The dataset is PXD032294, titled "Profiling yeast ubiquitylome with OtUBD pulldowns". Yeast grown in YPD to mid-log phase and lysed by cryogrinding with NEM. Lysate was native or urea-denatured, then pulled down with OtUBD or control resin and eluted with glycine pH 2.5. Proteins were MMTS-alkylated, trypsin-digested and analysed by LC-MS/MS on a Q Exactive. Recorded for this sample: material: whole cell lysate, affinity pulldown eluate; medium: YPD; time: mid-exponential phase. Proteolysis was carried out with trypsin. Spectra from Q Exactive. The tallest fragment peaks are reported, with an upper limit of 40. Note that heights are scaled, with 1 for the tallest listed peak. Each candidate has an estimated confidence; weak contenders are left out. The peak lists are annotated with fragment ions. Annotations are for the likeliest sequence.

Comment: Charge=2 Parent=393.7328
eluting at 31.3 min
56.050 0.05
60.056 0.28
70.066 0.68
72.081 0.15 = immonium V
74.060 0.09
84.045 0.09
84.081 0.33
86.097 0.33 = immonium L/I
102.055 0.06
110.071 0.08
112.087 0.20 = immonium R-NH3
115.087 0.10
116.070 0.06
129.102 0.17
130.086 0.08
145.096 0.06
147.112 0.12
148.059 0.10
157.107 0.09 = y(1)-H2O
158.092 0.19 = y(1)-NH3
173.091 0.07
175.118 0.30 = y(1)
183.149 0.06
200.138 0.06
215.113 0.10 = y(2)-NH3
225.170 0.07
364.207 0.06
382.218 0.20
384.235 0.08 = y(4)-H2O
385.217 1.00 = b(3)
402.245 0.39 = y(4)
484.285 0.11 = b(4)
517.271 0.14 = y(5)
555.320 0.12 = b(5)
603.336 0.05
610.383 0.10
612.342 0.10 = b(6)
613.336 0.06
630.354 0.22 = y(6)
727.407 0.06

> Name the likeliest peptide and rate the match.
RLDVAGR (prob. 0.99)

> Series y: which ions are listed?
y1, y4, y5 and y6.